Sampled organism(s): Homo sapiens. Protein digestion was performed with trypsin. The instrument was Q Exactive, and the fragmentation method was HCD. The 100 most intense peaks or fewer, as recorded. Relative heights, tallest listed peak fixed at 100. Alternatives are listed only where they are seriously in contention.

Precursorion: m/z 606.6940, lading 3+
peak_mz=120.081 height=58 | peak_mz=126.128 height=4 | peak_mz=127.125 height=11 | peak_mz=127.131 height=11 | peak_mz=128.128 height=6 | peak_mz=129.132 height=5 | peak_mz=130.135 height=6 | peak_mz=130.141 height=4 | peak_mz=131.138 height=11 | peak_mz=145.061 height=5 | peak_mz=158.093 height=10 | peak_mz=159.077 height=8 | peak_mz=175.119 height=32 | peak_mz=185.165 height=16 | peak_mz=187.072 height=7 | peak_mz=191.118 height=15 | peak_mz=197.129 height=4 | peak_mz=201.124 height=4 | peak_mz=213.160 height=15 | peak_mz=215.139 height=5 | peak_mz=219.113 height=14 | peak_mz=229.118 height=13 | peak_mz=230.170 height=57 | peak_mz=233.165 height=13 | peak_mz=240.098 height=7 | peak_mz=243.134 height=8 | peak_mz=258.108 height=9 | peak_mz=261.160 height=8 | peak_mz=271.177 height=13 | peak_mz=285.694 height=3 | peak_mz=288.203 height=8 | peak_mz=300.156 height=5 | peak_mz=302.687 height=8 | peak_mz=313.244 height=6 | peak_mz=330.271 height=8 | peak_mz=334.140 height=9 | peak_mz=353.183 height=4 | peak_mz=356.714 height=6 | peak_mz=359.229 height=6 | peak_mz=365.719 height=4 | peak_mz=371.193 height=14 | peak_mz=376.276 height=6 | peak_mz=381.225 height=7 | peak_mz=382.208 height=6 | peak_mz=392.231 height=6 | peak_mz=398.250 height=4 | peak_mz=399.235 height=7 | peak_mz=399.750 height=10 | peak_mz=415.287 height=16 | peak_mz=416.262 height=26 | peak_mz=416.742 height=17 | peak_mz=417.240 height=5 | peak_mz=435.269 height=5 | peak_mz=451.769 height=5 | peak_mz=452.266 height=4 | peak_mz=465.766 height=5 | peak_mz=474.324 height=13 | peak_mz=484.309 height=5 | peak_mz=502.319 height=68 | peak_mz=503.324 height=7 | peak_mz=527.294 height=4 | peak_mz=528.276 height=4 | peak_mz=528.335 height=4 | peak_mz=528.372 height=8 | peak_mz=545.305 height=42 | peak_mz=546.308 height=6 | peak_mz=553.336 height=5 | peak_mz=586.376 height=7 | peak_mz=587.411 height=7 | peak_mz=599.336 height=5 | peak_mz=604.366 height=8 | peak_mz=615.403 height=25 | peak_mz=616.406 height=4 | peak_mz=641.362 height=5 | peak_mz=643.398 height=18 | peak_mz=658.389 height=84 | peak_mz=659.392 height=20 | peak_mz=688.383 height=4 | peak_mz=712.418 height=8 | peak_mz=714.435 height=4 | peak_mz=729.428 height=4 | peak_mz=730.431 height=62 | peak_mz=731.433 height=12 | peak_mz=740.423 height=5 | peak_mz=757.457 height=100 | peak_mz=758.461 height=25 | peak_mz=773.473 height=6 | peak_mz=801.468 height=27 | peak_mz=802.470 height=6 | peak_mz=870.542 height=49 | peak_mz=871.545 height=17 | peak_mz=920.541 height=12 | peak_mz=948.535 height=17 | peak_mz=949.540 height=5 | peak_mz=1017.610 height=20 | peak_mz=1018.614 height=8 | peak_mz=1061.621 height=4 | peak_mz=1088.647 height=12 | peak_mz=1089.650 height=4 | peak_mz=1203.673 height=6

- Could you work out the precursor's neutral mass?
  Mass (neutral) 1817.060 Da, computed as (m/z − 1.00728) × 3.

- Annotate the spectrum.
  175.12 = y1, 288.20 = y2, 416.26 = y3, 545.31 = y4, 658.39 = y5, 757.46 = y6, 870.54 = y7, 1017.61 = y8, 1088.65 = y9, 1203.67 = y10, 145.06 = b2, 502.32 = b3, 615.40 = b4, 730.43 = b5, 365.72 = b5^2, 801.47 = b6, 948.54 = b7, 1061.62 = b8, 158.09 = y1-NH3, 271.18 = y2-NH3, 398.25 = y3-H2O, 399.24 = y3-NH3, 527.29 = y4-H2O, 528.28 = y4-NH3, 641.36 = y5-NH3, 484.31 = b3-H2O, 712.42 = b5-H2O, 356.71 = b5-H2O^2, 392.23 = b6-H2O^2, 465.77 = b7-H2O^2, 474.32 = a3, 587.41 = a4, 773.47 = a6, 920.54 = a7, 159.08 = int(DA-CO), 185.17 = int(LV-CO), 187.07 = int(DA), 191.12 = int(AF-CO), 201.12 = int(LD-CO), 213.16 = int(LV), 215.14 = int(LE-CO), 219.11 = int(AF), 229.12 = int(LD), 233.17 = int(FL-CO), 240.10 = int(EQ-H2O), 243.13 = int(LE), 258.11 = int(EQ), 261.16 = int(FL), 300.16 = int(LDA), 334.14 = int(DAF), 353.18 = int(LEQ-H2O), 371.19 = int(LEQ), 415.29 = int(GK[+229.1629]), 528.37 = int(GK[+229.1629]L), 586.38 = int(K[+229.1629]LD), 643.40 = int(GK[+229.1629]LD), 120.08 = imm. F, 230.17 = tag ion, 126.13 = reporter, 127.13 = reporter, 127.13 = reporter, 128.13 = reporter, 129.13 = reporter, 130.14 = reporter, 130.14 = reporter, 131.14 = reporter, 503.32 = b3 13C, 546.31 = y4 13C, 616.41 = b4 13C, 659.39 = y5 13C, 731.43 = b5 13C, 758.46 = y6 13C, 802.47 = b6 13C, 871.55 = y7 13C, 949.54 = b7 13C, 1018.61 = y8 13C, 1089.65 = y9 13C

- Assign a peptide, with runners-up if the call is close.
  SGK[+229.1629]LDAFLVLEQLR
Posterior probability: 99%
Competing matches: -

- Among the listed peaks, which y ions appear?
  y1, y2, y3, y4, y5, y6, y7, y8, y9 and y10.

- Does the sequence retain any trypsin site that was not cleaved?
  After K3; 1 in total.

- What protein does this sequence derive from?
  Myosin-11 (MYH11, P35749), residues 687 to 700.